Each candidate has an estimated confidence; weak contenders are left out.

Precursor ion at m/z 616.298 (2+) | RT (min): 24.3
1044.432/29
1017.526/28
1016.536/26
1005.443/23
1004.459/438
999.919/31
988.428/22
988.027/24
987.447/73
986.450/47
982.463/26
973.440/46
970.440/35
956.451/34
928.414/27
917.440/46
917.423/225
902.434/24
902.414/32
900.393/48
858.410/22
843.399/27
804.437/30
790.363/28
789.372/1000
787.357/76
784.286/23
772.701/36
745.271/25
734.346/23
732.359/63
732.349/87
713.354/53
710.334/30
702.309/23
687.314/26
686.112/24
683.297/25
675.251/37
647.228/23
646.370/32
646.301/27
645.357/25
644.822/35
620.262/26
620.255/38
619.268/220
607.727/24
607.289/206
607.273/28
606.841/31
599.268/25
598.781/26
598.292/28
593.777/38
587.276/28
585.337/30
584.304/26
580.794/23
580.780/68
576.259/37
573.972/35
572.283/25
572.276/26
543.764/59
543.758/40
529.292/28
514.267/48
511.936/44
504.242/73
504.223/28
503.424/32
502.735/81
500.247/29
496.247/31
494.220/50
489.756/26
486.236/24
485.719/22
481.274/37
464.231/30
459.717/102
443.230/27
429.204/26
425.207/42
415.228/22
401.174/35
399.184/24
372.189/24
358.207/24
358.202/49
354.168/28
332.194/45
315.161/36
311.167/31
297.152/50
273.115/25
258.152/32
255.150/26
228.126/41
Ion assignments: 504.242 (y4), 619.268 (y5 +D), 732.349 (y6 +L), 789.372 (y7 +G), 917.440 (y8 +Q), 1004.459 (y9 +S), 502.735 (y9^2+), 580.780 (y11^2+ +GV), 315.161 (b4), 443.230 (b5 +Q), 500.247 (b6 +G), 486.236 (y4-H2O), 900.393 (y8-NH3), 986.450 (y9-H2O), 987.447 (y9-NH3), 494.220 (y9-NH3^2+), 543.758 (y10-NH3^2+), 572.276 (y11-NH3^2+), 297.152 (b4-H2O), 425.207 (b5-H2O), 710.334 (b8-H2O), 415.228 (a5), 607.289 (parent-H2O^2+), 372.189 (int. GVSQ)
Suggested sequence: AGVSQGLDEAER, 99%
Chemical formula: C49H82N16O21; Calculated monoisotopic mass: 1230.5840 Da; Matched intensity: 51%; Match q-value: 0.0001; Observed mass: 1230.581 Da

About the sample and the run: organism=Candidatus Lokiarchaeum ossiferum. The study asks which proteins interact with the archaeal actin homologue (Lokiactin) in the Asgard archaeon Candidatus Lokiarchaeum ossiferum, as part of work on actin-dependent protrusion dynamics and crawling motility. Formaldehyde-crosslinked enrichment cultures were lysed, and Lokiactin complexes were immunoprecipitated with an anti-Lokiactin antibody, with IgG beads as the negative control, in replicate pull-downs. Conditions of this sample: material: formaldehyde-crosslinked cell lysate; treatment: anti-Lokiactin antibody pull-down; extract: immunoprecipitation, on-bead digest. Digested with trypsin. Analysis was carried out on timsTOF HT.